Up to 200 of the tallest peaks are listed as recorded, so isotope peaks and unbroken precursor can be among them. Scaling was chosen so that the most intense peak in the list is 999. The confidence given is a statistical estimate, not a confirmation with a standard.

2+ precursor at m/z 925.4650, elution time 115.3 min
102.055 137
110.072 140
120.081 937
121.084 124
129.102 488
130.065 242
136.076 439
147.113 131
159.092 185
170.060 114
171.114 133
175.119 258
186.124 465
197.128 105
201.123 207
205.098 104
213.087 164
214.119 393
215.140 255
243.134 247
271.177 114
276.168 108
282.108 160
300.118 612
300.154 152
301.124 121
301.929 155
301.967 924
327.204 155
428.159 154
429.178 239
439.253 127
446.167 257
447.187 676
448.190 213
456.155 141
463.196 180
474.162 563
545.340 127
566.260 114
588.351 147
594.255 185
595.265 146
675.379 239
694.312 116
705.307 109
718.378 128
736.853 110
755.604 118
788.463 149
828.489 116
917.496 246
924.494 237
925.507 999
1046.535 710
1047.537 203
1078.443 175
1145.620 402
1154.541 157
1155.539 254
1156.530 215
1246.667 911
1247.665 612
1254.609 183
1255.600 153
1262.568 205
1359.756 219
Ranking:
#1 NGDGFITVEELSQALTR (0.99)
Elemental formula: C79H128N22O29
Bonds covered: 10 of 16
Protein match: Calcium-binding protein CML42 (CML42, Q9SVG9)
Species: Arabidopsis thaliana
Precursor neutral mass: 1848.915 Da
Order not shown by the fragments: N1-F5, Q13-L15
Interpreted peaks: 102.06 [imm(E)], 120.08 [imm(F)], 121.08 [imm(F) isotope], 175.12 [y1], 276.17 [y2], 474.16 [b5-NH3], 588.35 [y5], 675.38 [y6], 705.31 [b7], 788.46 [y7], 917.50 [y8], 1046.54 [y9], 1047.54 [y9 isotope], 1145.62 [y10], 1246.67 [y11], 1247.67 [y11 isotope], 1262.57 [b12], 1359.76 [y12]

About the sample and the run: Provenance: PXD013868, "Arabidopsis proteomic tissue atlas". Derived from Arabidopsis thaliana. The digest was prepared with trypsin. The peptide ions were fragmented by HCD; the mass spectrometer was Q Exactive HF.